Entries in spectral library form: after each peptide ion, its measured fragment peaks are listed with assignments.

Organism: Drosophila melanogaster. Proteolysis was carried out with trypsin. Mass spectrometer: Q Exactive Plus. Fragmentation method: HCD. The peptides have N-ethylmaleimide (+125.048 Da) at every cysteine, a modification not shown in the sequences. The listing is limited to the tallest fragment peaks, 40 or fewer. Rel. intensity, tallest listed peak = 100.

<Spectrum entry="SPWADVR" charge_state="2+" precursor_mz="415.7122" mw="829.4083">
<mz_array>60.045 70.066 72.082 84.045 86.097 97.241 101.072 102.055 129.103 132.102 136.076 157.097 157.134 159.092 170.060 175.119 185.092 185.128 201.124 229.119 256.145 274.188 284.140 291.672 298.211 315.156 347.682 371.171 372.196 389.215 406.220 460.252 470.204 472.289 500.286 600.346 601.334 646.331 712.366 730.376</mz_array>
<intensity_array>7.6 46.1 100.0 6.2 48.2 4.1 6.5 5.8 13.3 4.1 5.3 48.2 4.6 27.1 4.4 8.1 23.8 9.7 57.5 24.6 4.9 68.0 7.4 3.6 4.2 20.1 5.3 5.2 41.7 9.7 4.6 24.9 8.1 7.0 6.4 3.9 42.6 25.9 5.0 10.3</intensity_array>
<label>"a1+" "Imm-P" "Imm-V" "" "" "" "" "" "" "" "" "a2+" "" "Imm-W" "" "y1+" "b2+" "" "" "" "internal PW-CO" "y2+" "internal PW" "" "" "y5-NH3++" "" "b3+" "y6++" "y3+" "" "y4+" "internal PWAD" "" "" "" "" "y5+" "" ""</label>
</Spectrum>
Chance of being right: 99%

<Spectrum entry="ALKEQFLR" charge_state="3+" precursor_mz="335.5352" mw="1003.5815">
<mz_array>70.066 72.045 72.082 74.061 84.045 84.082 86.097 90.095 120.081 128.107 129.103 136.076 137.104 137.117 147.113 155.127 157.134 175.119 185.128 201.124 241.191 242.185 266.159 284.170 288.203 384.214 399.197 402.225 410.738 431.264 435.272 440.287 446.273 467.280 512.282 546.303 559.323 563.331 675.346 692.374</mz_array>
<intensity_array>6.0 4.2 11.3 7.1 6.8 35.5 100.0 10.3 20.9 66.5 71.7 6.4 6.3 11.5 5.8 11.7 40.3 17.0 11.2 7.3 9.8 5.0 17.1 16.3 19.0 6.8 11.8 20.2 50.9 8.3 12.2 4.0 4.0 21.7 13.2 4.1 4.3 11.6 4.8 34.6</intensity_array>
<label>"" "" "" "" "Imm-E-H2O" "Imm-K-NH3" "Imm-L/I" "" "Imm-F" "" "" "" "" "" "" "" "a2+" "y1+" "b2+" "" "" "internal LK" "" "" "y2+" "" "" "y6-NH3++" "y6++" "" "y3+" "" "" "y7++" "" "y4-NH3+" "" "y4+" "y5-NH3+" "y5+"</label>
</Spectrum>
Chance of being right: 99%

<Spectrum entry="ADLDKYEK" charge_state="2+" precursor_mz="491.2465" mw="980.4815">
<mz_array>70.066 72.082 74.061 84.045 84.082 86.097 90.095 110.072 120.081 129.103 130.087 136.076 137.117 143.118 147.113 155.127 159.077 171.113 176.107 180.102 187.072 221.129 226.164 244.166 249.124 267.109 389.732 398.216 406.192 455.730 459.246 460.724 461.759 481.255 482.246 682.342 715.446 731.405 733.310 795.424</mz_array>
<intensity_array>28.2 36.8 15.0 12.1 27.0 100.0 18.1 40.5 56.7 51.3 15.3 13.6 49.1 19.6 46.9 20.4 14.1 11.7 16.8 12.0 18.2 25.9 14.6 46.5 12.7 12.4 17.6 29.2 13.1 24.0 12.5 38.1 13.6 11.3 13.7 15.4 12.3 12.4 20.0 15.4</intensity_array>
<label>"" "" "" "Imm-E-H2O" "Imm-K-NH3" "Imm-L/I" "" "" "" "y1-H2O+" "y1-NH3+" "Imm-Y" "" "" "y1+" "" "a2+" "" "" "" "b2+" "" "" "" "" "" "" "y6++" "" "y7++" "" "" "" "" "p-H2O++" "y5+" "" "" "" "y6+"</label>
</Spectrum>
Chance of being right: 90%

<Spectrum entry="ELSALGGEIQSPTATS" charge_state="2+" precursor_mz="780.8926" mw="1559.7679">
<mz_array>120.081 137.117 173.092 181.097 189.087 199.108 207.098 215.139 243.134 252.134 268.129 312.156 330.166 353.182 357.177 365.182 371.193 383.193 401.203 440.214 458.225 476.236 486.293 496.277 514.288 545.257 563.268 572.268 628.331 668.383 739.363 757.373 815.451 847.458 870.458 998.517 1029.484 1067.538 1085.548 1314.716</mz_array>
<intensity_array>19.2 38.1 35.6 33.7 30.8 22.2 100.0 39.8 33.6 28.2 25.4 43.5 16.5 18.1 29.8 33.9 34.8 88.1 53.5 31.8 64.7 91.5 24.9 30.9 44.5 23.2 55.5 20.5 17.2 18.0 26.6 45.8 29.4 25.3 27.0 33.3 22.8 25.8 39.9 25.6</intensity_array>
<label>"" "" "internal TA" "internal PT-H2O" "y2-H2O+" "internal PT" "y2+" "a2+" "b2+" "" "" "b3-H2O+" "b3+" "internal EIQ-H2O" "internal LGGE" "" "internal EIQ" "b4-H2O+" "b4+" "" "y5-H2O+" "y5+" "a5+" "b5-H2O+" "b5+" "y6-H2O+" "y6+" "" "b7+" "" "b8-H2O+" "b8+" "" "" "b9+" "b10+" "y11-H2O+" "b11-H2O+" "b11+" ""</label>
</Spectrum>
Chance of being right: 99%

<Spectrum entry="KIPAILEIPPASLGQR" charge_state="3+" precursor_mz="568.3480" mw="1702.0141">
<mz_array>120.081 129.103 130.065 136.076 137.117 147.113 159.092 169.097 175.119 185.128 190.053 199.181 201.124 215.139 229.119 243.134 246.181 282.181 360.199 364.706 395.266 413.233 421.248 465.301 472.277 516.315 523.361 524.308 560.316 631.352 636.446 637.394 651.297 728.405 737.493 765.487 819.544 825.458 850.576 878.571</mz_array>
<intensity_array>10.5 17.4 7.5 7.3 3.5 3.5 3.3 4.2 6.0 3.5 8.2 3.6 14.1 3.1 7.0 4.9 5.3 5.4 3.7 13.6 3.4 100.0 5.8 3.0 7.6 3.7 6.2 14.6 5.5 6.2 5.1 9.7 3.9 34.0 5.4 27.1 5.8 44.0 6.9 16.2</intensity_array>
<label>"" "" "" "" "" "" "" "internal PA" "y1+" "internal AI" "" "" "internal SL" "internal LE-CO" "" "internal LE" "" "internal IPA" "y3+" "y7++" "internal IPAI" "y8++" "" "" "" "" "b5+" "internal PAILE" "y5+" "y6+" "b6+" "internal PAILEI" "" "y7+" "a7+" "b7+" "" "y8+" "a8+" "b8+"</label>
</Spectrum>
Chance of being right: 99%

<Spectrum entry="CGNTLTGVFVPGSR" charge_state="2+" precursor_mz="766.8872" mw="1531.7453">
<mz_array>110.072 120.081 129.103 136.076 137.117 147.113 157.134 169.098 175.119 185.128 185.165 187.145 199.181 201.124 207.113 215.139 216.098 235.108 240.135 244.166 348.192 355.071 400.129 416.226 483.166 501.177 515.294 596.250 614.260 662.363 715.309 735.367 754.320 780.426 818.453 871.399 919.501 1032.590 1085.463 1133.630</mz_array>
<intensity_array>17.9 31.5 19.4 32.0 12.3 6.9 7.5 7.5 10.4 11.4 8.0 8.4 7.1 8.8 6.8 9.0 5.9 12.7 6.9 9.1 6.4 6.1 11.7 100.0 26.5 34.3 15.0 15.2 10.0 28.5 7.6 7.4 12.3 6.8 29.4 7.9 40.8 10.2 6.6 6.2</intensity_array>
<label>"" "Imm-F" "" "" "" "" "" "" "y1+" "" "" "internal TL-CO" "" "" "" "internal TL" "internal NT" "" "" "" "" "" "b3+" "y4+" "b4-H2O+" "b4+" "y5+" "b5-H2O+" "b5+" "y6+" "b6+" "" "b7-H2O+" "" "y8+" "b8+" "y9+" "y10+" "" "y11+"</label>
</Spectrum>
Chance of being right: 90%